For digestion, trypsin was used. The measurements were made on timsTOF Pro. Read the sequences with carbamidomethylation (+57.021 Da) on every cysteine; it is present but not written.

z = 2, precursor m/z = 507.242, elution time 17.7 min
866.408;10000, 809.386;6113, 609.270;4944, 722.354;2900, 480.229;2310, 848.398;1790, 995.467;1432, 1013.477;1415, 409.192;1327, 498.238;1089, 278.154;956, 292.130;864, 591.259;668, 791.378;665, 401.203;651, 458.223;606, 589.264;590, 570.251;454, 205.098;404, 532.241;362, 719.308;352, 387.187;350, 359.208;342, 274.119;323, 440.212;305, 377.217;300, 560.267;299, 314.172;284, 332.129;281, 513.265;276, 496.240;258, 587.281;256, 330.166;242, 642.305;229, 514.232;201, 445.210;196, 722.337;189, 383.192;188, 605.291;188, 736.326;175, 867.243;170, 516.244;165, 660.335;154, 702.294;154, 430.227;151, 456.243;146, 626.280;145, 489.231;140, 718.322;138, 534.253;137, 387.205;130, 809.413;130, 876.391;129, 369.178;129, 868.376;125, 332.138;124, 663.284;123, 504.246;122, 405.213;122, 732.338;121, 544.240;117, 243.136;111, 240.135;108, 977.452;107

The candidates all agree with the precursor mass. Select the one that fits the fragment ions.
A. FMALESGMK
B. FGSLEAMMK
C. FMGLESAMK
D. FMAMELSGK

Which one? B, FGSLEAMMK. The number of matched b and y ions is 3 for A, 13 for B, 3 for C and 1 for D.

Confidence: confident
Annotated peaks: b2 205.098, b3-H2O 274.119, y2 278.154, b3 292.130, int LEA 314.172, int SLE 330.166, int EAM 332.129, a4 377.217, int GSLE 387.187, b4-H2O 387.205, int SLEA 401.203, b4 405.213, y3 409.192, int LEAM 445.210, y4 480.229, prec-H2O++ 498.238, b5-H2O 516.244, b5 534.253, b6-H2O 587.281, y5-H2O 591.259, b6 605.291, y5 609.270, b7-H2O 718.322, y6 722.354, b7 736.326, y7-H2O 791.378, y7 809.386, y8-H2O 848.398, y8 866.408, prec 1013.477